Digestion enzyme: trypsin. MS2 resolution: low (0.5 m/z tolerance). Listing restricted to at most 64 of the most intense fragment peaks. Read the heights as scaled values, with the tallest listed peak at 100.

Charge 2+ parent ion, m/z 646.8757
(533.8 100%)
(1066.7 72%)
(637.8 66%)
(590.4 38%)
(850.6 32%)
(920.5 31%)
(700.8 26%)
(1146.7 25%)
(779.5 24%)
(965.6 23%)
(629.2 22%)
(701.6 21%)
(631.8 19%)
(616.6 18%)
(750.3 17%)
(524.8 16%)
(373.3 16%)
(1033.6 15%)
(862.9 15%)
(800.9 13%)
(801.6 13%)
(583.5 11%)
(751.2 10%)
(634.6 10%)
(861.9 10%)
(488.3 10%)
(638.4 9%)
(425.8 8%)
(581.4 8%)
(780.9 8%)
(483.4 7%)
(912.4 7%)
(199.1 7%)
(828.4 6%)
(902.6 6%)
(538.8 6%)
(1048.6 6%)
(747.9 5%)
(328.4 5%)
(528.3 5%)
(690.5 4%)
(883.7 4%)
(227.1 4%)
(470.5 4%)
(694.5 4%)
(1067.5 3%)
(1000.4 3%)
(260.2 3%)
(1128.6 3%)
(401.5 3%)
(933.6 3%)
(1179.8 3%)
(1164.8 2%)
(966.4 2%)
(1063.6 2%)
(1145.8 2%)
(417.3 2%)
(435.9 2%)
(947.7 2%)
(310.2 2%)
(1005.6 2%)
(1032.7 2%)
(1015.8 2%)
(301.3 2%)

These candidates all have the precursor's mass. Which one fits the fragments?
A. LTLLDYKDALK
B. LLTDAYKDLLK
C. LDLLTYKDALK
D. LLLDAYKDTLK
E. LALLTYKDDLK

Result: B, LLTDAYKDLLK. The b and y ion matches total 8 for A, 18 for B, 5 for C, 8 for D and 6 for E.

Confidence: 99%
Matched peaks: {"260.2": "y2", "373.3": "y3", "488.3": "y4", "616.6": "y5", "779.5": "y6", "850.6": "y7", "425.8": "y7^2", "965.6": "y8", "483.4": "y8^2", "1066.7": "y9", "533.8": "y9^2", "1179.8": "y10", "590.4": "y10^2", "227.1": "b2", "328.4": "b3", "920.5": "b8", "1033.6": "b9", "1146.7": "b10", "947.7": "y8-H2O", "1048.6": "y9-H2O", "902.6": "b8-H2O", "1128.6": "b10-H2O", "637.8": "precursor-H2O^2", "1067.5": "y9 isotope"}